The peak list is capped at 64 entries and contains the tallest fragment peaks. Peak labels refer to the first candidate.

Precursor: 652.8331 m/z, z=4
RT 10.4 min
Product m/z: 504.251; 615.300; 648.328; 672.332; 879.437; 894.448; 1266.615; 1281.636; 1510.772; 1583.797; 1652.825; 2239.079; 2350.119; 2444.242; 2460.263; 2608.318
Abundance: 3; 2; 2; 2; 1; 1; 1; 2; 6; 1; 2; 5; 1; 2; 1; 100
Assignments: 1510.772 [y14]; 2239.079 [y24]; 1652.825 [b18]; 2350.119 [y25-NH3]; 2444.242 [b26-NH3]; 648.328 [prec-H2O++++]; 2608.318 [prec]
Plausible peptides:
* KLQPGAGGGSSSAPAKEEPKSAPAKEE 0.60
Observed mass: 2607.303 Da

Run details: Source species: Caenorhabditis elegans. The study tests whether the C. elegans METTL13 ortholog METL-13 methylates elongation factor EEF-1A at the N-terminal G2 and at K55, as the human enzyme does. EEF-1A was enriched from wild-type and metl-13(tm6870) mutant worm extracts, and its methylation was measured by LC-MS/MS. Mixed-stage worm extracts; EEF-1A enriched on strong cation exchange spin columns, gel band (~50 kDa) excised, in-gel chymotrypsin or Glu-C digestion, C18 desalting; nanoLC-MS/MS on Q Exactive or timsTOF Pro. Cleaved with Glu-C.